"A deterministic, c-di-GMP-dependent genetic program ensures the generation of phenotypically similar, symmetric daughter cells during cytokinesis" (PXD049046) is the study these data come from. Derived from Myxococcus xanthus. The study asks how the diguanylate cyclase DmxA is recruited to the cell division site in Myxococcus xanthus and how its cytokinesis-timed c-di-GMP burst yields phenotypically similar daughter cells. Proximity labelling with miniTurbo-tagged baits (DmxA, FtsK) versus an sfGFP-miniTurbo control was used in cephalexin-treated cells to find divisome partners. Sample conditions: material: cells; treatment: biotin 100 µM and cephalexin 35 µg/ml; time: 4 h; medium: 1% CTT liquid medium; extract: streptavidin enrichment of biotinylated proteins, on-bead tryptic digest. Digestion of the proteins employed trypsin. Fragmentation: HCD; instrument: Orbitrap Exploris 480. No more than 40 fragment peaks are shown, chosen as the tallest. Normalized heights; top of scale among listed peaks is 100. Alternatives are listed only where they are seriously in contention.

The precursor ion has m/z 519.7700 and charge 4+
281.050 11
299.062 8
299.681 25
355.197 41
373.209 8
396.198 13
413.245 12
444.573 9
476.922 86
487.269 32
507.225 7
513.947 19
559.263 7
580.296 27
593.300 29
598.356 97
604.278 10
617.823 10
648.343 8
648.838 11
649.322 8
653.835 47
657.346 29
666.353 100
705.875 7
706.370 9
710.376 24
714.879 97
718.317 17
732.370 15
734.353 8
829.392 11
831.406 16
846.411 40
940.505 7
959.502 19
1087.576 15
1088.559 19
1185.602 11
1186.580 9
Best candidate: ASEGQALLFGEPPDRPHVR [fairly high, 90%]
Molecular formula: C91H142N28O28
Precursor error: -1.9 ppm
Cleavages seen: 5 of 18
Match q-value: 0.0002
Taxon: Myxococcus xanthus
Observed mass: 2075.051 Da
Assigned peaks: 487.269 y8++, 580.296 y10++, 653.835 y11++, 710.376 y12++, 959.502 y17++
Probable second peptide in the scan: KPPFFDNLPKEPK, charge 3, m/z 519.62; its peaks: 373.209 y3, 598.356 y5, 732.370 b6, 846.411 b7, 940.505 y8, 1087.576 y9